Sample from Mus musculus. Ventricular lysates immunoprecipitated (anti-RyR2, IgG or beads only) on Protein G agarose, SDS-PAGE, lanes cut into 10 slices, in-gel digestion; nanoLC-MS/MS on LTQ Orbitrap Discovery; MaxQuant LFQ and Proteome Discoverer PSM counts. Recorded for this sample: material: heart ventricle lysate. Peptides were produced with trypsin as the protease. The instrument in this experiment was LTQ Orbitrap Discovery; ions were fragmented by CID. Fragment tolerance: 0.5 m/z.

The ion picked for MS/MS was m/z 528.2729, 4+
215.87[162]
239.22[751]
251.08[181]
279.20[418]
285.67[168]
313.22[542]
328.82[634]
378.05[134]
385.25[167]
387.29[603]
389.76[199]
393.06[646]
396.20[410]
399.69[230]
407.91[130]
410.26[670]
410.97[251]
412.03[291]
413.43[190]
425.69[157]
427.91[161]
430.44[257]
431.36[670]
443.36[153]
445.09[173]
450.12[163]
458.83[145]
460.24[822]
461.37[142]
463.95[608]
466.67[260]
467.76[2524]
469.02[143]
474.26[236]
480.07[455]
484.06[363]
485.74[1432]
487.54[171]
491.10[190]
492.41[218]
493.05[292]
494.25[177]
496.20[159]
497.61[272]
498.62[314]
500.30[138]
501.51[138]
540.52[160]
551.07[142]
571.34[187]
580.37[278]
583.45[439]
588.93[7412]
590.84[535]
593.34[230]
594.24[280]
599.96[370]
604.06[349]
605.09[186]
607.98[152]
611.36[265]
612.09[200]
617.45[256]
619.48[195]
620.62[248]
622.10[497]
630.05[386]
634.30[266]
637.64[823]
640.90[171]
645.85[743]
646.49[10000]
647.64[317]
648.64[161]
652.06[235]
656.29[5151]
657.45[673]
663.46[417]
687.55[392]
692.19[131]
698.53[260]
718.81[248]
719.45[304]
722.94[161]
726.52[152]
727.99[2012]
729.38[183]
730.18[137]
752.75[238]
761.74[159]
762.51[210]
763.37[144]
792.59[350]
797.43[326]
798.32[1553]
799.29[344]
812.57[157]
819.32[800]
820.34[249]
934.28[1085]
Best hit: (cam)-VRVDEYDYSKPIQGQQK
Conf.: leaning, 80%
Other possibilities: something unlisted (doubtful, 20%)
Precursor neutral mass: 2109.062 Da
Assigned peaks: 313.22: b2; 460.24: y4; 461.37: y4 isotope; 467.76: b7++; 485.74: y12+++; 588.93: y10++; 637.64: y11-H2O++ or y11-NH3++; 646.49: y11++; 656.29: b5; 657.45: b5 isotope; 727.99: y12++; 798.32: y7; 799.29: y7 isotope; 819.32: b6; 820.34: b6 isotope; 934.28: b7